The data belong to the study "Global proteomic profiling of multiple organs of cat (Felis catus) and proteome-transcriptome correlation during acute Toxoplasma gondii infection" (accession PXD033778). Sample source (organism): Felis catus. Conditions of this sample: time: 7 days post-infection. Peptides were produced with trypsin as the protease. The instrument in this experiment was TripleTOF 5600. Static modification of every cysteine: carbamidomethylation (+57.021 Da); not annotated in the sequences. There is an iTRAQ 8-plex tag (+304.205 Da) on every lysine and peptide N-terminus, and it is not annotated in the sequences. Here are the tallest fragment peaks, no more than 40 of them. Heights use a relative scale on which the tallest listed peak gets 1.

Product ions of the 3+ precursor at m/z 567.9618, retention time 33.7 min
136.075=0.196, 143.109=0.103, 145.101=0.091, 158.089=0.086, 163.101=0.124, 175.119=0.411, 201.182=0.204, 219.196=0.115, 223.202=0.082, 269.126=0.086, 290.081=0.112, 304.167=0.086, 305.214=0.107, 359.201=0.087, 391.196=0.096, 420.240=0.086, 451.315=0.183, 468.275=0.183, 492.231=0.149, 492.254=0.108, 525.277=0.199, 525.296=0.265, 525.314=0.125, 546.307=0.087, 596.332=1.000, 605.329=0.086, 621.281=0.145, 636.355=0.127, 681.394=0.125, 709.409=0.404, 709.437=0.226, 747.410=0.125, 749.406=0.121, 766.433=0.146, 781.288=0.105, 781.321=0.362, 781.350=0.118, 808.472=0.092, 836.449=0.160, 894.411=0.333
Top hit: YGALVICETSER
Chance of being right: 99%
Other possibilities: none close
Modified residues: only the fixed ones
Molecular formula: C66[13C]7H120N19[15N]O24S
Calculated monoisotopic mass: 1700.8710 Da
Precursor mass error: -4.4 ppm
Explained intensity: 54%
Backbone bonds with an ion: 10 of 11
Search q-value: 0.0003
Ions assigned:
175.119 y(1)
304.167 y(2)
391.196 y(3)
621.281 y(5)
781.321 y(6)
894.411 y(7)
468.275 b(1)
525.296 b(2)
596.332 b(3)
709.409 b(4)
808.472 b(5)
290.081 CE internal
136.075 imm Y
305.214 intact tag